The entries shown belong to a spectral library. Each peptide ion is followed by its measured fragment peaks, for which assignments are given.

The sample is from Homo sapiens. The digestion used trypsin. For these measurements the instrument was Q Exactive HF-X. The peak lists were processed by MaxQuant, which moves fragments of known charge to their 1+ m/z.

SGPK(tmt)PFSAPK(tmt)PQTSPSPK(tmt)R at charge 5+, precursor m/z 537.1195
110.072:0.08
115.087:0.04
117.066:0.05 <a2>
120.081:0.04 <imm. F>
145.061:0.08 <b2>
155.082:0.04
175.120:0.09 <y1>
214.166:0.15
217.134:0.21
229.168:0.03
230.171:1.00 <cleaved tag>
242.114:0.04 <b3>
245.129:0.10
313.245:0.10
314.151:0.04 <internal-PFS-H2O>
330.271:0.16
332.161:0.08 <internal-PFS>
376.277:0.07
385.188:0.03
386.261:0.48
417.247:0.03
427.324:0.04
447.314:0.10
455.319:0.15
487.309:0.13
512.341:0.14 <internal-GPK(tmt)>
515.305:0.04
571.378:0.07 <a4>
584.374:0.06
599.374:0.14 <b4>
600.394:0.06
613.394:0.03
661.421:0.04
688.841:0.03
743.519:0.03
796.492:0.03 <y5-NH3>
813.517:0.06 <y5>
857.510:0.03 <internal-PK(tmt)PFSA>
900.551:0.03 <y6>
1001.598:0.04 <y7>
1226.711:0.33 <y9>
1346.733:0.03
1393.822:0.03
1411.853:0.03
1416.768:0.04
1508.905:0.34
1524.901:0.14
1583.967:0.04 <y10>
1663.994:0.03 <y11-NH3>
1681.023:0.59 <y11>
1683.969:0.05
1723.897:0.03
1752.058:0.14 <y12>
1798.657:0.03
1830.039:0.04
1839.092:0.37 <y13>
1924.028:0.11
1927.094:0.15
1968.139:0.03 <y14-H2O>
1986.160:0.28 <y14>
2081.155:0.18
2083.214:0.56 <y15>
2145.392:0.03
2440.473:0.07 <y16>
Certainty: confident

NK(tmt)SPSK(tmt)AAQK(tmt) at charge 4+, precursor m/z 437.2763
110.071:0.12
112.087:0.05
115.087:0.05
139.087:0.03
141.102:0.03
157.098:0.05
157.126:0.13
158.093:0.05
167.082:0.04
173.150:0.05
175.119:0.26
176.160:0.03
185.093:0.05
186.153:0.03
191.637:0.04
193.142:0.05
200.150:0.10
215.232:0.04
222.661:0.06
230.171:1.00 <cleaved tag>
258.690:0.04
313.245:0.15
330.271:0.12
376.277:0.29 <y1>
379.751:0.03
386.261:0.10
409.231:0.04
427.288:0.05
444.315:0.05 <a2>
445.298:0.05
447.285:0.04
455.284:0.06 <b2-NH3>
461.282:0.03
472.309:0.68 <b2>
487.308:0.08 <y2-NH3>
500.304:0.09
504.336:0.20 <y2>
504.800:0.03
524.342:0.06 <internal-K(tmt)SP-H2O>
531.348:0.03 <a3>
542.351:0.11 <internal-K(tmt)SP>
544.367:0.03
559.342:0.06 <b3>
575.373:0.13 <y3>
613.389:0.08 <internal-PSK(tmt)A>
646.411:0.08 <y4>
656.431:0.05
856.509:0.04
1003.669:0.11 <y5>
1031.632:0.19
1073.690:0.04
1090.702:0.19 <y6>
1100.687:0.04 <b6>
1108.635:0.04
1137.736:0.04
1154.619:0.17
1156.626:0.13
1187.755:0.56 <y7>
1204.754:0.03
1275.788:0.10
1309.814:0.11
1311.745:0.41
1470.878:0.03
1747.040:0.23
Certainty: confident

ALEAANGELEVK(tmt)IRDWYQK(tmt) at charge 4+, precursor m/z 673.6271
102.055:0.12 <imm. E>
110.072:0.25
120.081:0.21
136.076:0.43 <imm. Y>
155.082:0.09
157.134:1.00 <a2>
173.093:0.15 <internal-EA-CO>
173.150:0.07
175.120:0.14
185.129:0.43 <b2>
186.088:0.06 <internal-AN>
201.088:0.12 <internal-EA>
215.140:0.06 <internal-LE-CO>
217.083:0.06
230.171:0.88 <cleaved tag>
243.135:0.10 <internal-LE>
248.182:0.08
314.171:0.12 <b3>
332.110:0.09
343.255:0.08
376.277:0.43 <y1>
477.325:0.35
503.287:0.14
504.336:0.08 <y2>
548.362:0.27
561.267:0.13
619.400:0.12
646.054:0.06 <y11+++>
646.359:0.05
666.351:0.37
667.402:0.07 <y3>
734.427:0.06
801.420:0.13
829.414:0.48
853.481:0.15 <y4>
942.499:0.18
999.521:0.20
1070.560:0.08
1237.695:0.07 <y7>
1282.773:0.31
1694.020:0.14 <y9>
1781.037:0.07
1823.067:0.11 <y10>
1936.150:0.10 <y11>
1967.102:0.10
2020.250:0.17
2065.186:0.06 <y12>
2080.134:0.17
2122.213:0.38 <y13>
2150.172:0.06
2152.177:0.12
2202.207:0.07
2220.234:0.12
2222.213:0.11
2236.257:0.38 <y14>
2290.275:0.10 <y15-NH3>
2307.296:0.50 <y15>
2334.249:0.06
2352.267:0.07
2361.312:0.11 <y16-NH3>
2378.331:0.41 <y16>
2490.362:0.20 <y17-NH3>
2508.378:0.23
2538.522:0.08
Certainty: confident